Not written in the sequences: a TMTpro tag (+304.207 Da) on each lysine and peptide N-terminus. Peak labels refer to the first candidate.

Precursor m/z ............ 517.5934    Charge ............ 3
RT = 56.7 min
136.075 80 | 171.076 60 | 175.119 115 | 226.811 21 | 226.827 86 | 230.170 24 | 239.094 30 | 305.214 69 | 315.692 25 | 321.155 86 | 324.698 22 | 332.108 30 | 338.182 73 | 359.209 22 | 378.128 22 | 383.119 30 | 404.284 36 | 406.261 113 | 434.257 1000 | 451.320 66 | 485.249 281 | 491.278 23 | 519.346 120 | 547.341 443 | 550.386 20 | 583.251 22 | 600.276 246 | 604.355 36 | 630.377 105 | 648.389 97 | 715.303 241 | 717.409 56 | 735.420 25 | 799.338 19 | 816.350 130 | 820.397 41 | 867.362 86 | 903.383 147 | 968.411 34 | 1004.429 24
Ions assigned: 175.119 = y1, 338.182 = y2, 485.249 = y3, 600.276 = y4, 715.303 = y5, 816.350 = y6, 903.383 = y7, 1004.429 = y8, 434.257 = b1, 547.341 = b2, 648.389 = b3, 735.420 = b4, 321.155 = y2-NH3, 583.251 = y4-NH3, 630.377 = b3-H2O, 717.409 = b4-H2O, 406.261 = a1, 519.346 = a2, 332.108 = internal TDD, 378.128 = internal DDF, 136.075 = imm(Y), 305.214 = whole tag
Shortlist:
  EITSTDDFYR, probability 99%
Chemical formula: C62[13C]7H104N14[15N]2O24
Calculated monoisotopic mass: 1549.7585 Da
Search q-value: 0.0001

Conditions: Enzyme used for proteolysis: trypsin. Instrument | Orbitrap Fusion Lumos.